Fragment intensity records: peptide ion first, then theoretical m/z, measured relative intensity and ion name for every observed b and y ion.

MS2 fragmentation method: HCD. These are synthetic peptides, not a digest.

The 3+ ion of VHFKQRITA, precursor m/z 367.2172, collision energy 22
191.103 <6> (y2)
237.135 <24> (b2)
256.653 <2> (b4++)
294.677 <1> (y5++)
358.724 <4> (y6++)
384.203 <3> (b3)
398.732 <6> (b6++)
432.259 <65> (y7++)
455.275 <5> (b7++)
460.288 <5> (y4)
500.788 <100> (y8++)
505.798 <13> (b8++)
512.298 <1> (b4)
588.346 <13> (y5)
716.441 <5> (y6)
863.510 <3> (y7)

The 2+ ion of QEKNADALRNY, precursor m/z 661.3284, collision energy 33
182.081 <4> (y1)
258.108 <11> (b2)
296.124 <5> (y2)
386.203 <2> (b3)
452.225 <17> (y3)
500.246 <4> (b4)
513.770 <3> (b9++)
532.778 <33> (y9++)
565.309 <15> (y4)
570.791 <23> (b10++)
571.283 <18> (b5)
597.299 <6> (y10++)
636.346 <77> (y5)
686.310 <3> (b6)
751.373 <55> (y6)
822.410 <77> (y7)
936.453 <100> (y8)
1064.548 <53> (y9)
1193.591 <4> (y10)

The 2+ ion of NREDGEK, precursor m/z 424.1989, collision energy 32
147.113 <87> (y1)
271.151 <6> (b2)
276.155 <4> (y2)
333.177 <40> (y3)
367.177 <3> (y6++)
400.194 <4> (b3)
515.221 <91> (b4)
572.242 <70> (b5)
577.246 <4> (y5)
701.285 <100> (b6)

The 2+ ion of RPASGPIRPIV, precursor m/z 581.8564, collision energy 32
118.086 <5> (y1)
254.161 <5> (b2)
283.656 <11> (b6++)
328.223 <26> (y3)
412.230 <2> (b4)
418.248 <100> (b8++)
469.252 <14> (b5)
484.324 <4> (y4)
503.806 <18> (y10++)
523.317 <41> (b10++)
679.389 <22> (b7)
694.461 <6> (y6)
751.482 <10> (y7)
835.490 <6> (b8)
838.515 <16> (y8)
909.552 <17> (y9)
1006.604 <98> (y10)

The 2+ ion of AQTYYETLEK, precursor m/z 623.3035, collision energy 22
147.113 <4> (y1)
200.103 <94> (b2)
276.155 <4> (y2)
301.151 <24> (b3)
464.214 <3> (b4)
473.232 <2> (y7++)
490.287 <7> (y4)
523.756 <5> (y8++)
587.785 <7> (y9++)
619.330 <11> (y5)
627.277 <2> (b5)
782.393 <30> (y6)
945.456 <30> (y7)
1046.504 <100> (y8)